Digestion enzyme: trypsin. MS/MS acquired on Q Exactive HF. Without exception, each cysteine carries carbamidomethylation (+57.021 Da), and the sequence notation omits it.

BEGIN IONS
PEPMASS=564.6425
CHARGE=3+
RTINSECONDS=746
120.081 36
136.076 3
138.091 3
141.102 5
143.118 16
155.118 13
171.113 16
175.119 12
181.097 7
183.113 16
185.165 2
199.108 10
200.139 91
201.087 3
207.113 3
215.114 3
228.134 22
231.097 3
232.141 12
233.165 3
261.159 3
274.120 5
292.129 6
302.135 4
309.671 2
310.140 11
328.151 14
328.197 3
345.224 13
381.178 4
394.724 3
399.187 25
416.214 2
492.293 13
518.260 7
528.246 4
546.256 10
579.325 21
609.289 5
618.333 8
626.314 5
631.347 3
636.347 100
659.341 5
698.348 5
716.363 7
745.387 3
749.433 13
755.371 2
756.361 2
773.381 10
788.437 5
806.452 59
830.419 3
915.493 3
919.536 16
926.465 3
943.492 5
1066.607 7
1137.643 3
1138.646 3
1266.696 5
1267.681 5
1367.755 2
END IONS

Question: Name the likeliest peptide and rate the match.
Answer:
1. NLPTEAFLGIGSFIGR (99%)

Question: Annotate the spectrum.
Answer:
mz,ion
636.347,y6
200.139,a2
806.452,y8
120.081,F immonium
399.187,int(PTEA)
228.134,b2
579.325,y5
919.536,y9
171.113,int(LG)
143.118,int(LG-28)
328.151,int(PTE)
749.433,y7
345.224,y3
492.293,y4
175.119,y1
232.141,y2
310.140,int(PTE-18)
773.381,b7
546.256,int(PTEAF)
199.108,int(PT)
618.333,y6-18
181.097,int(PT-18)
1066.607,y10
292.129,int(GSF)
626.314,b6
659.341,int(PTEAFL)
943.492,b9
788.437,y8-18
1266.696,y12
274.120,int(GSF-18)
609.289,b6-17
302.135,int(TEA)
926.465,b9-17
1138.646,y11+i
1137.643,y11
233.165,int(FL-28)
328.197,y3-17
231.097,int(TE)
745.387,a7
201.087,int(EA)
261.159,int(FL)
394.724,y8-18^2
215.114,y2-17
915.493,a9
309.671,y6-18^2
756.361,b7-17
755.371,b7-18